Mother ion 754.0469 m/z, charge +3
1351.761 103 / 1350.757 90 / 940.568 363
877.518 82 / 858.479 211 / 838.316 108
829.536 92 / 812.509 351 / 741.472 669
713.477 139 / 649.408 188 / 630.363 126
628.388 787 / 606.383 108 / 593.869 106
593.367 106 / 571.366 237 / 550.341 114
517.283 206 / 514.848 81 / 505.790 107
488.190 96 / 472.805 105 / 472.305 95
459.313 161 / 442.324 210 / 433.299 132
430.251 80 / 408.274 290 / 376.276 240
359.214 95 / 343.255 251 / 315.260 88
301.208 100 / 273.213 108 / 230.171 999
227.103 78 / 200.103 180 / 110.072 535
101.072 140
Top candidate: [TMT6plex]-LVEGLAQVPQGHC[Carbamidomethyl]EEHLD
P(correct): 90%
Alternatives: none close
Mods: a TMT 6/10/11-plex tag on the N-terminus and carbamidomethylation on C13; Taxon: Mus musculus; Specificity: one end was not made by the enzyme; Stretches of unproven order: V8-D18
Interpreted peaks: {"imm Q": 101.072, "imm H": 110.072, "internal AQ": 200.103, "intact tag": 230.171, "a1": 315.260, "b1": 343.255, "b2": 442.324, "b3": 571.366, "b4": 628.388, "a5": 713.477, "b5": 741.472, "b6": 812.509, "b7": 940.568}

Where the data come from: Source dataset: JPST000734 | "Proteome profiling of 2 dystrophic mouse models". Species: Mus musculus. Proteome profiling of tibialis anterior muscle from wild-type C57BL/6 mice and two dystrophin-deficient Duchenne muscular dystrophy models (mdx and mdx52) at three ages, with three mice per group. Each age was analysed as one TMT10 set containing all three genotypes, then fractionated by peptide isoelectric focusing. The sample: strain: C57BL/6 background; material: tibialis anterior muscle; health: mixed: healthy and Duchenne muscular dystrophy models; time: 16 weeks of age; multiplexed genotypes: wild type, mdx, mdx52 (3 mice each); fraction: IEF fraction 44. Digested with trypsin. Which instrument and fragmentation? Q Exactive and HCD.